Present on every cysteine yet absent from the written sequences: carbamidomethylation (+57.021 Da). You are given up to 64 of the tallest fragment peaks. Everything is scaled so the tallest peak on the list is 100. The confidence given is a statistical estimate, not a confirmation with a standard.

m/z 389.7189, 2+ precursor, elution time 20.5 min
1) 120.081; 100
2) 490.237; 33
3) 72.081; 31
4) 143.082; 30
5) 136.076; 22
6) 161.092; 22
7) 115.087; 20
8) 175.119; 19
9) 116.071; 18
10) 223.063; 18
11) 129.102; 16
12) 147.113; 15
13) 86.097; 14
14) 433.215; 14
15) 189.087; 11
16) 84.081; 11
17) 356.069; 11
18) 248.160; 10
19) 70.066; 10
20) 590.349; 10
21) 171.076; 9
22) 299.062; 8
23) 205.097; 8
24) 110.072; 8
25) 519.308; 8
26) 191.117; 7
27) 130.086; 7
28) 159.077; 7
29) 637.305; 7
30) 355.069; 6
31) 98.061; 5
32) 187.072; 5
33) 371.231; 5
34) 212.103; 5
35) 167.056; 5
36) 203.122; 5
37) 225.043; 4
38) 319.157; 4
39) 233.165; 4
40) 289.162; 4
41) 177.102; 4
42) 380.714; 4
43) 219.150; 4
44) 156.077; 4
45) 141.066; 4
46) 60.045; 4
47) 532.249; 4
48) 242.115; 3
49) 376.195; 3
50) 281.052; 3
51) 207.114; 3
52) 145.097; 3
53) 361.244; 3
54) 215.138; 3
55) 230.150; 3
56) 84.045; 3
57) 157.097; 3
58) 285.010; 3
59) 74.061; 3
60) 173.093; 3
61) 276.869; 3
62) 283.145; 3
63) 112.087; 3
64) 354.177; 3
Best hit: STASALTK [firm]
Modifications: none; Chemical formula: C32H59N9O13; Mass error: +0.0 ppm; Bond coverage: 5 of 7; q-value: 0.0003; Measured neutral mass: 777.423 Da
Identified fragments: a1 = 60.045, immonium T = 74.061, immonium K-NH3 = 84.081, immonium L/I = 86.097, y1-H2O = 129.102, y1-NH3 = 130.086, y1 = 147.113, a2 = 161.092, b2-H2O = 171.076, b2 = 189.087, y2-H2O = 230.150, b3-H2O = 242.115, y2 = 248.160, y3 = 361.244, prec-H2O^2 = 380.714, y5 = 519.308, y6 = 590.349

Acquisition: The specimen is from Mus musculus. Recorded for this sample: strain: C57BL/6; material: jejunum enterocytes. The digestion used trypsin. Tandem mass spectra were obtained by HCD.